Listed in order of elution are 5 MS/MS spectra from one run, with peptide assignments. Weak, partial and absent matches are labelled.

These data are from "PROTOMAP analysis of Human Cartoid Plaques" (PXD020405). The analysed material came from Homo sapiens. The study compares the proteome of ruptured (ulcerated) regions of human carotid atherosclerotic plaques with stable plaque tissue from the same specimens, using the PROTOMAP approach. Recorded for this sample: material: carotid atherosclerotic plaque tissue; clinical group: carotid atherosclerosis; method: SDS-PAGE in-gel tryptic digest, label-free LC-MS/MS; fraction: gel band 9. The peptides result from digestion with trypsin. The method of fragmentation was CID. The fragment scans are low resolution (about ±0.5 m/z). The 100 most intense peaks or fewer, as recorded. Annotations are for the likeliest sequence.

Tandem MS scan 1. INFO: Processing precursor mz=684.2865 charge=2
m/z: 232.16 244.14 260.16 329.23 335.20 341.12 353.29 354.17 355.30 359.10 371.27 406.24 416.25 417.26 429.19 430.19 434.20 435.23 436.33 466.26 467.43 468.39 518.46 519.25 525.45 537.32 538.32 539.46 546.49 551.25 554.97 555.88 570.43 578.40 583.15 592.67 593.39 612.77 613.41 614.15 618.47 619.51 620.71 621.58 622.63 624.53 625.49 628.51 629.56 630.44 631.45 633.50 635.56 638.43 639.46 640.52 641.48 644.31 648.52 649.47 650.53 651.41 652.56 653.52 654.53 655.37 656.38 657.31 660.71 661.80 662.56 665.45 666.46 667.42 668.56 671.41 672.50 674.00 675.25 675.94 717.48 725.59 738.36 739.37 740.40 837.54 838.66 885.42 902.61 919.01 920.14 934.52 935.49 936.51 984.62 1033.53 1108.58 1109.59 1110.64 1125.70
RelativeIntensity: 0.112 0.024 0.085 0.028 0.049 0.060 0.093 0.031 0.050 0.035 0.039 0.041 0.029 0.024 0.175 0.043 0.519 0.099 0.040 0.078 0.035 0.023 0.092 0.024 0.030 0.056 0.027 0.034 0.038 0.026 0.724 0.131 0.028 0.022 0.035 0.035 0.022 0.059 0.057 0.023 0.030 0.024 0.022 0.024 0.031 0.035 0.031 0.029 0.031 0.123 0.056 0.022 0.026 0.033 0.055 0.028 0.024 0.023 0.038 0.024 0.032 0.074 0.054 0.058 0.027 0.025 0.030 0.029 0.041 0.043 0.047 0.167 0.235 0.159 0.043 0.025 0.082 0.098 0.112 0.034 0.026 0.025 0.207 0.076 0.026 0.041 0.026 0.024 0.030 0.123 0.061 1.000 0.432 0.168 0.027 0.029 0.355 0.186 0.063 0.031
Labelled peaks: y2 = 335.20; y3 = 466.26; y4 = 537.32; y5 = 651.41; y6 = 738.36; y8 = 934.52; y9 = 1108.58; y9 2+ = 554.97; b2 = 260.16; b3 = 434.20; b5 = 630.44; b9 = 1033.53; b3-H2O = 416.25; b8-NH3 = 885.42; a2 = 232.16; a3 = 406.24; precursor-H2O 2+ = 675.25; b3 isotope = 435.23; y4 isotope = 538.32; b5 isotope = 631.45; y6 isotope = 739.37; y8 isotope = 935.49; y9 isotope = 1109.59
Putative peptide: C(+57.02)VC(+71.04)PVSNAMC(+57.02)R
Probability correct: 90%
Explained intensity: 54%
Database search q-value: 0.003
Protein: EGF-containing fibulin-like extracellular matrix protein 1 (EFEMP1, Q12805)
Measured neutral mass: 1366.558 Da

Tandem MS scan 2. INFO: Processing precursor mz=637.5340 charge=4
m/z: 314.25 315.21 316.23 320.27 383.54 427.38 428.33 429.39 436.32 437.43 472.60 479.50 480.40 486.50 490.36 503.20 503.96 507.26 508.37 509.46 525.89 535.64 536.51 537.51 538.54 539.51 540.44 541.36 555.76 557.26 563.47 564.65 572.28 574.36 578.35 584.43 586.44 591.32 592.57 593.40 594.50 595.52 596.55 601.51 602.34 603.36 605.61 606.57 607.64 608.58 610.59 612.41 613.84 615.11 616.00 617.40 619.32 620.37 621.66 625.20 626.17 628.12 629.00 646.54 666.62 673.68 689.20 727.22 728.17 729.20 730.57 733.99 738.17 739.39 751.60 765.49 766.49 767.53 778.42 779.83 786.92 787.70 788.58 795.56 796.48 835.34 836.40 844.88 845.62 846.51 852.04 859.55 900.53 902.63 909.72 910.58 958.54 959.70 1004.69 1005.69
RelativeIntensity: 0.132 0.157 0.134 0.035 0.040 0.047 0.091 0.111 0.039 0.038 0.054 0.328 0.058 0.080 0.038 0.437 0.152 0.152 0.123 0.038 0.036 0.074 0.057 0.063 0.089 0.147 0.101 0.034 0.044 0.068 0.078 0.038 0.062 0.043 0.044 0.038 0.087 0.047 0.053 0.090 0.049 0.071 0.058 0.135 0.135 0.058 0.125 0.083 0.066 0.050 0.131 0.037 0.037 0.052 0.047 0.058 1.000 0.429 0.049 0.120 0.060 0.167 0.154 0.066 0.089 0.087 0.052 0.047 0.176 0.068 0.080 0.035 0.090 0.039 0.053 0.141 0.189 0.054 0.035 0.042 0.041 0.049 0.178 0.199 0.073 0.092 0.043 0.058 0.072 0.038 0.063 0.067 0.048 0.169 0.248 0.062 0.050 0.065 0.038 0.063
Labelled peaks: -
Putative peptide: unidentified
Measured neutral mass: 2546.107 Da

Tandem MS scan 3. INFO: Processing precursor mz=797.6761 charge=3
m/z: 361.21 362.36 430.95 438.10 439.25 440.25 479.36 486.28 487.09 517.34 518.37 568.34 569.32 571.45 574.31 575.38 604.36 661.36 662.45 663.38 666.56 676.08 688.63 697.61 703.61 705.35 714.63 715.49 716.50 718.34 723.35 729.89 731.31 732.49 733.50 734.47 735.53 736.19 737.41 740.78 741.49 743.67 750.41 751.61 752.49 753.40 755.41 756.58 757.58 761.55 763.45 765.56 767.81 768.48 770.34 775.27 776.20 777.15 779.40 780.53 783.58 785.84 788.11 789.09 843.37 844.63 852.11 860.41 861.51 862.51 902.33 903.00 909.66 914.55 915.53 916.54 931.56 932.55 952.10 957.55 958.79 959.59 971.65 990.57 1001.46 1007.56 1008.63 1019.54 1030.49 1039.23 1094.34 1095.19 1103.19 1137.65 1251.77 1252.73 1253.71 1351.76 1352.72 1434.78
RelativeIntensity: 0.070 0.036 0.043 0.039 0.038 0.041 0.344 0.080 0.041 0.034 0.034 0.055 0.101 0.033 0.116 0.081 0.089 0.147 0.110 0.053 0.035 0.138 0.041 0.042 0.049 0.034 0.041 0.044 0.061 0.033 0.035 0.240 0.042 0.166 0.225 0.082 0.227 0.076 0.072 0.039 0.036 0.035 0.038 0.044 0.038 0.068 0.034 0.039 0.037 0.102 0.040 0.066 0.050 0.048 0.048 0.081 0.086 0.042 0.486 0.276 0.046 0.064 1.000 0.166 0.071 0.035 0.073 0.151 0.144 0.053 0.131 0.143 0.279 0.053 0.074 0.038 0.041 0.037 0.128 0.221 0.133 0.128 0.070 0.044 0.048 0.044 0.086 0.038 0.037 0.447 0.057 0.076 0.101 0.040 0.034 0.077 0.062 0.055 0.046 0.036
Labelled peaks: -
Putative peptide: none found
Measured neutral mass: 2390.006 Da

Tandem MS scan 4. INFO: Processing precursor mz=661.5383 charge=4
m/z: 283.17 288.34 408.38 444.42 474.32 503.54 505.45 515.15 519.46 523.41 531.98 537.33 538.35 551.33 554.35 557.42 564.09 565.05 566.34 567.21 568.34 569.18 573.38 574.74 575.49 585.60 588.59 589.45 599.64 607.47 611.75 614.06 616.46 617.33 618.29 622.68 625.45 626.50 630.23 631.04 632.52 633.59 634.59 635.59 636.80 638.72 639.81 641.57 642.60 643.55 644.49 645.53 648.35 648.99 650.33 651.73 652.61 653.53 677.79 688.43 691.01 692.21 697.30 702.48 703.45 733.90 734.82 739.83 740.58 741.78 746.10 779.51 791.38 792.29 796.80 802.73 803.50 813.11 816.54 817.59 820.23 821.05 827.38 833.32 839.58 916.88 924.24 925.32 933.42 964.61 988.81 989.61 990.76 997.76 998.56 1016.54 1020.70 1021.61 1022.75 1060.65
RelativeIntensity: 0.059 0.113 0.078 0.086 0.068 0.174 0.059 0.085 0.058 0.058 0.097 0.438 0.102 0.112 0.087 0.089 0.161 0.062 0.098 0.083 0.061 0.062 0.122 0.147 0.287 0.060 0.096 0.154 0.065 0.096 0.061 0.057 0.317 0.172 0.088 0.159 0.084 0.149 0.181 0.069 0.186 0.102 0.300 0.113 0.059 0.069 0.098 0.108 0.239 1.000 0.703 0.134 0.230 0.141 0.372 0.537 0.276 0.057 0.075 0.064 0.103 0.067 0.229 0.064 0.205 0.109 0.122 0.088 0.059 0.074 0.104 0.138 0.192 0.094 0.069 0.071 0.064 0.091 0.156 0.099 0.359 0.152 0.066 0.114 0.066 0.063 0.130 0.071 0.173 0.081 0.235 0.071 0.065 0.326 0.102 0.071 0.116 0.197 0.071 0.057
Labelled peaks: -
Putative peptide: no peptide assigned
Measured neutral mass: 2642.124 Da

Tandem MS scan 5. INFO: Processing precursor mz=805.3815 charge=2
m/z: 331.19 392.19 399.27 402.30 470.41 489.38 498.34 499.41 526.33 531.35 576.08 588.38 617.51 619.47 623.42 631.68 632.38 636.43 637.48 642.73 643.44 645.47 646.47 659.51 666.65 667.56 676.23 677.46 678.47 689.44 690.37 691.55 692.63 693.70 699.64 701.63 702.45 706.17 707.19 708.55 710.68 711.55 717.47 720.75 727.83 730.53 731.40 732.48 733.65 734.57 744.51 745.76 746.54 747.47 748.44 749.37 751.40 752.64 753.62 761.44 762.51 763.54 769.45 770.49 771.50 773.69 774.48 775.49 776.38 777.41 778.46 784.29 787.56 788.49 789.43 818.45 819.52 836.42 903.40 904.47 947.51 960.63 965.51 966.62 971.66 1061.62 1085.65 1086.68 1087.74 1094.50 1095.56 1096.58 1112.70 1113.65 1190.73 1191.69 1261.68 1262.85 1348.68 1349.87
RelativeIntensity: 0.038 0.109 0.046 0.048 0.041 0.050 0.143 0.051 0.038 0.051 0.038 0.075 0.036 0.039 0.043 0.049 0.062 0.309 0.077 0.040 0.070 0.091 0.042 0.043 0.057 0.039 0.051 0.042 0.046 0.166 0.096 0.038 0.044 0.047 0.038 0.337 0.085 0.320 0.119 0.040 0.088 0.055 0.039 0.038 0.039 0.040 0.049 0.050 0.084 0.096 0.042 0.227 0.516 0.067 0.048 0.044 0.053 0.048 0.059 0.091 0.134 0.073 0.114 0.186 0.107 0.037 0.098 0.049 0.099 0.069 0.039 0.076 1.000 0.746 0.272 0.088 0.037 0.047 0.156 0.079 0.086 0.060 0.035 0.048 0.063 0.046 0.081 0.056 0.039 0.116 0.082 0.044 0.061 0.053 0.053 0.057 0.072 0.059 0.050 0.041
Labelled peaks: y9 = 836.42; y10 = 965.51; b4 = 399.27; b5 = 498.34; b6 = 645.47; b7 = 774.48; b8 = 903.40; b9 = 960.63; b10 = 1061.62; b11 = 1190.73; b12 = 1261.68; b13 = 1348.68; y4-H2O = 331.19; y5-H2O = 402.30; y7-H2O = 632.38; y8-H2O = 689.44; y9-H2O = 818.45; y10-H2O = 947.51; y11-H2O = 1094.50; a5 = 470.41; a6 = 617.51; a7 = 746.54; b5 isotope = 499.41; b6 isotope = 646.47; y8-H2O isotope = 690.37; b7 isotope = 775.49; y9-H2O isotope = 819.52; b8 isotope = 904.47; y11-H2O isotope = 1095.56; b12 isotope = 1262.85; b13 isotope = 1349.87
Putative peptide: AVLDVFEEGTEASAAT
Probability correct: 90%
Explained intensity: 27%
Protein: Alpha-1-antichymotrypsin (SERPINA3, P01011)
Measured neutral mass: 1608.748 Da